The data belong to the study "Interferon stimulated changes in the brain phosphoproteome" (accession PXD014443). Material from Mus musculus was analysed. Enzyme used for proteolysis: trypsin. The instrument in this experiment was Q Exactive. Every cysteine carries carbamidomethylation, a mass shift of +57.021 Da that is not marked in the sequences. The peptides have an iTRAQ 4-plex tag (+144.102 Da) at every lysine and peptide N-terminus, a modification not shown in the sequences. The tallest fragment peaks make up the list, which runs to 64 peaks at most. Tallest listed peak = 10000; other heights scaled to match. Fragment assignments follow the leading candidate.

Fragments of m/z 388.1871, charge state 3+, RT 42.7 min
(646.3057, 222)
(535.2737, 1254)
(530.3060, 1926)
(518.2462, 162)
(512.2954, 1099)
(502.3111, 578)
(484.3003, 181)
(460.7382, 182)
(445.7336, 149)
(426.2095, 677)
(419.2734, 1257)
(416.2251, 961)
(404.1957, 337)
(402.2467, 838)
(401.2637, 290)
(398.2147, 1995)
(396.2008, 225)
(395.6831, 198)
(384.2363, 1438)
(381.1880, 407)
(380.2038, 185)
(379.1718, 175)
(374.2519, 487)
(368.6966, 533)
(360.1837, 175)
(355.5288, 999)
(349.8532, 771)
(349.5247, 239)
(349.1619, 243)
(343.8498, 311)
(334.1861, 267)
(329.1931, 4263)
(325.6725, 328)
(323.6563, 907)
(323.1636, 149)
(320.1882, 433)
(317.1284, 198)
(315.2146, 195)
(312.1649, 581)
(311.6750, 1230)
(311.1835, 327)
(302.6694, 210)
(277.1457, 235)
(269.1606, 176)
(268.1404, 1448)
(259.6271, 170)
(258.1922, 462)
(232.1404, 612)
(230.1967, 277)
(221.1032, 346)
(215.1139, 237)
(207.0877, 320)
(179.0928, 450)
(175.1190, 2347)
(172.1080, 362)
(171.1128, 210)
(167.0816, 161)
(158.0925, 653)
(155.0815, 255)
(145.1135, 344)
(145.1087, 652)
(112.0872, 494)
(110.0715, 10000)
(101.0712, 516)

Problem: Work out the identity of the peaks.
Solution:
y1 +R: 175.1190
y2 +G: 232.1404
y3 +P: 329.1931
y5++ +HS(ph): 317.1284
b1 +L: 258.1922
b2 +G: 315.2146
b3 +S: 402.2467
b4 +Q: 530.3060
b5++ +H: 334.1861
y1-NH3: 158.0925
y2-NH3: 215.1139
y3-H2O: 311.1835
y3-NH3: 312.1649
y4-H3PO4: 398.2147
y5-H3PO4: 535.2737
y5-H3PO4++: 268.1404
y8-H3PO4++: 404.1957
b3-H2O: 384.2363
b4-H2O: 512.2954
b5-NH3++: 325.6725
b6-H3PO4++: 368.6966
b8-H3PO4++: 445.7336
a1: 230.1967
a3: 374.2519
a4: 502.3111
p-H3PO4+++: 355.5288
int. PG: 155.0815
immonium Q: 101.0712
immonium H: 110.0715
immonium R-NH3: 112.0872
cleaved tag: 145.1087

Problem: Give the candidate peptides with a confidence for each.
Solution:
* LGSQHS(ph)PGR 0.99

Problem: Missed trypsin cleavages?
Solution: None.

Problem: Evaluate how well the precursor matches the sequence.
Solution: theoretical_mz=388.1877; error=-1.6 ppm.

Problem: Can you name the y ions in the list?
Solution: y1, y2, y3 and y5.

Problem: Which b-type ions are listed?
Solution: b1, b2, b3, b4 and b5.